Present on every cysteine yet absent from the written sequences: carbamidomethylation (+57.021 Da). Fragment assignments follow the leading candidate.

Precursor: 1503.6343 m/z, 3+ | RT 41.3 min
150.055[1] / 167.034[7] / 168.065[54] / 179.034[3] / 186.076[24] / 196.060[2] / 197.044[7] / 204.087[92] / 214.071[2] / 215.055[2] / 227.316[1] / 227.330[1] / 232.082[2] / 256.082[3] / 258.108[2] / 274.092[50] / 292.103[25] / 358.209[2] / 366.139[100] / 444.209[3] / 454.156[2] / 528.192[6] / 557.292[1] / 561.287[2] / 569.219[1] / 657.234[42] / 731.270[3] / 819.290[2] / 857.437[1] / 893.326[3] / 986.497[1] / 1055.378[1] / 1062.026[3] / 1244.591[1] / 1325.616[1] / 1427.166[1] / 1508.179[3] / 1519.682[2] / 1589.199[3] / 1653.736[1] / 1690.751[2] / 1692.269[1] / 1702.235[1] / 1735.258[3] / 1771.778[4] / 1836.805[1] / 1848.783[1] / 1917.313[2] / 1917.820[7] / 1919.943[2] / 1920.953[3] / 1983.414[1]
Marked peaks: 358.209 (y3 +PNK) | 444.209 (b4) | 557.292 (b5 +I) | 857.437 (b8 +QAT) | 986.497 (b9-H2O) | 168.065 (ox HexNAc-2H2O) | 186.076 (ox HexNAc-H2O) | 204.087 (ox HexNAc) | 366.139 (ox HexHexNAc) | 528.192 (ox Hex2HexNAc) | 1062.026 (Y1++) | 1244.591 (Y3++) | 1325.616 (Y4++) | 1919.943 (Y0) | 258.108 (int QE) | 1920.953 (Y0 isotope)
Top hit: SVQEIQATFFYFTPNK carrying about 2588 Da of N-glycan of unsettled composition, taking the precursor as the M+1 isotope peak
Probability correct: 90%

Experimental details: The sample: material: plasma. Digested with trypsin. The experiment used HCD for fragmentation.